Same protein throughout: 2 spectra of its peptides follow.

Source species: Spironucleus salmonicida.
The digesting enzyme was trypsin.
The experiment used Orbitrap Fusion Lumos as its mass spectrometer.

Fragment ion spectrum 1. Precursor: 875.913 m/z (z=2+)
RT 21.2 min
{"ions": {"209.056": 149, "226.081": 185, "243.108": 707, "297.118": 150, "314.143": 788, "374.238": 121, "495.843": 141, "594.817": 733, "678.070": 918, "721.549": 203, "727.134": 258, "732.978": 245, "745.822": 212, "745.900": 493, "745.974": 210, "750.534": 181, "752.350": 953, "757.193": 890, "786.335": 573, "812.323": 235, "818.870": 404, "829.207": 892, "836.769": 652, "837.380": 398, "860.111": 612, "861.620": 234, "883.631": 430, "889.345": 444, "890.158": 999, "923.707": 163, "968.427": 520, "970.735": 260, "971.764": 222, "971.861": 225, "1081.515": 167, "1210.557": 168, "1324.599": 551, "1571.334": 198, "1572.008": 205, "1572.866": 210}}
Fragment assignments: 226.08 (b2-NH3), 243.11 (b2), 297.12 (b3-NH3), 314.14 (b3), 374.24 (y3), 968.43 (y8), 1081.52 (y9), 1210.56 (y10), 1324.60 (y11)
Candidates, best first:
1. NQAINEIDNDSYVQK - 99%

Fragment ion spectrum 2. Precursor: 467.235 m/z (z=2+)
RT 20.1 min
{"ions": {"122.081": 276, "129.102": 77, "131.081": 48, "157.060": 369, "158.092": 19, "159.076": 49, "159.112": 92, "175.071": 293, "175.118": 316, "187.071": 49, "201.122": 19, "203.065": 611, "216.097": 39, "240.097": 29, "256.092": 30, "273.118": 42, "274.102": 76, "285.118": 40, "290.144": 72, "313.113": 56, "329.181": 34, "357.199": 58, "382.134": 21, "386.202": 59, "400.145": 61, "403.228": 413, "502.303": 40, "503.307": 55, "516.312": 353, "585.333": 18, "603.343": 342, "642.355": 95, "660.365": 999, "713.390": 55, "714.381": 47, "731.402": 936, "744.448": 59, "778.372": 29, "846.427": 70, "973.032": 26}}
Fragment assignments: 158.09 (y1-NH3), 159.08 (DA-CO internal), 175.07 (a2), 175.12 (y1), 187.07 (DA internal), 201.12 (SI internal), 203.07 (b2), 216.10 (AGS internal), 256.09 (b3-H2O), 273.12 (y2-NH3), 274.10 (b3), 290.14 (y2), 313.11 (b4-H2O), 329.18 (AGSI internal), 357.20 (y7-H2O²⁺), 386.20 (y3-NH3), 400.15 (b5-H2O), 403.23 (y3), 516.31 (y4), 585.33 (y5-H2O), 603.34 (y5), 642.36 (y6-H2O), 660.37 (y6), 713.39 (y7-H2O), 714.38 (y7-NH3), 731.40 (y7), 846.43 (y8)
Candidates, best first:
1. SDAGSILDR - 99%

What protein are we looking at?
SNF2 family chromodomain helicase-DNA-binding protein (SS50377_12970, V6M1F1).